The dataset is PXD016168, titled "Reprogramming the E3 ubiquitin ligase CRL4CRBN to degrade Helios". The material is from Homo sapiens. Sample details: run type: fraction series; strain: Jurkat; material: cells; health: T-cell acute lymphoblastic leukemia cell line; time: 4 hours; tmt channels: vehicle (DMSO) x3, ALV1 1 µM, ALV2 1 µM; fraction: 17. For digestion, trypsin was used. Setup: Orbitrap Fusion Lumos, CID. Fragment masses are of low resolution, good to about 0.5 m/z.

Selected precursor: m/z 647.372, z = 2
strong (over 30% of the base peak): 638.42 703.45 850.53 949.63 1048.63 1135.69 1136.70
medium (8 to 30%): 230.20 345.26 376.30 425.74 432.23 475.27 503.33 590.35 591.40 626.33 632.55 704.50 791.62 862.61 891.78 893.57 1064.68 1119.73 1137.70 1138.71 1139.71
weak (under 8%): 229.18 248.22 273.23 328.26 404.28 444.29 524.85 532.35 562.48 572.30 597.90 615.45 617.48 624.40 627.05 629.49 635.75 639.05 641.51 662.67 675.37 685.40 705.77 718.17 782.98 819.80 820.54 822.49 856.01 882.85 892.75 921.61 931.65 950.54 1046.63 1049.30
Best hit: [+229.1629]-DSASLFVVAR
Estimated confidence: 0.99
Modifications: a TMT 6/10/11-plex tag on the N-terminus; Bonds covered: 8 of 9; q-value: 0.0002
Fragment annotation:
- y4, 444.29
- y5, 591.40
- y6, 704.50
- y7, 791.62
- y8, 862.61
- y9, 949.63
- b2, 432.23
- b3, 503.33
- b4, 590.35
- b5, 703.45
- b6, 850.53
- b8, 1048.63
- b9, 1119.73
- y2-NH3, 229.18
- y3-NH3, 328.26
- b4-H2O, 572.30
- b5-H2O, 685.40
- a2, 404.28
- a4, 562.48
- a6, 822.49
- a7, 921.61
- y3 or b1, 345.26
- a3 or y9++, 475.27
- parent-H2O++, 638.42
- y9 M+1, 950.54